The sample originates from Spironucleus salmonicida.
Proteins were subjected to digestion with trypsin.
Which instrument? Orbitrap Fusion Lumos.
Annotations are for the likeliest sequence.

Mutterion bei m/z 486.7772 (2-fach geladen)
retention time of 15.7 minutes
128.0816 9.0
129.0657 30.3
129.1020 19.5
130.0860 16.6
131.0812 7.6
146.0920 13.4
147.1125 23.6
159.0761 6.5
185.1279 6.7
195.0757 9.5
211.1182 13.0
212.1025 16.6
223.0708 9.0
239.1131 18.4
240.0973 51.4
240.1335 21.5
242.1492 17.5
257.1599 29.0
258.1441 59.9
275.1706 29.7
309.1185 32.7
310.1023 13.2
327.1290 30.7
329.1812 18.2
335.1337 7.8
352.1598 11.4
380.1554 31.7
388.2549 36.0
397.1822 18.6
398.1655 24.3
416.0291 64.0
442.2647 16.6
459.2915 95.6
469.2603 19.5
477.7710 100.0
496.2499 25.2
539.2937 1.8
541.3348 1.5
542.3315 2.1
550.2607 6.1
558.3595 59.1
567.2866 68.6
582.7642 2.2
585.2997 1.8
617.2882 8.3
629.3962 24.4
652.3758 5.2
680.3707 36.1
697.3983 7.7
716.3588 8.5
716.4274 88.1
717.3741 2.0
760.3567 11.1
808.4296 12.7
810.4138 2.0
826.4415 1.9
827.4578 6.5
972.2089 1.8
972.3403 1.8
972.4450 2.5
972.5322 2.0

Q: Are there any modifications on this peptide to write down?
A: No.

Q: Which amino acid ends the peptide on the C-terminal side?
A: Lysine (K)

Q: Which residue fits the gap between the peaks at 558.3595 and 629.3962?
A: The gap comes to 71.0367. The residue that fits is alanine (A), residue mass 71.0371.

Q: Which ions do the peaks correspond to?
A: y1 = 147.1125; y2 = 275.1706; y3 = 388.2549; y4 = 459.2915; y5 = 558.3595; y6 = 629.3962; y7 = 716.4274; b6 = 585.2997; b8 = 826.4415; y1-H2O = 129.1020; y1-NH3 = 130.0860; y2-H2O = 257.1599; y2-NH3 = 258.1441; y4-NH3 = 442.2647; y5-NH3 = 541.3348; y8-NH3 = 827.4578; b2-H2O = 239.1131; b2-NH3 = 240.0973; b3-NH3 = 327.1290; b4-H2O = 397.1822; b4-NH3 = 398.1655; b5-H2O = 496.2499; b6-H2O = 567.2866; b7-H2O = 680.3707; b8-H2O = 808.4296; precursor-H2O²⁺ = 477.7710; internal SA-CO = 131.0812; internal SA = 159.0761; internal AL = 185.1279; internal LQ = 242.1492; internal SAVA = 329.1812

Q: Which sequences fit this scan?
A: QQSAVALQK
Est. probability: 0.99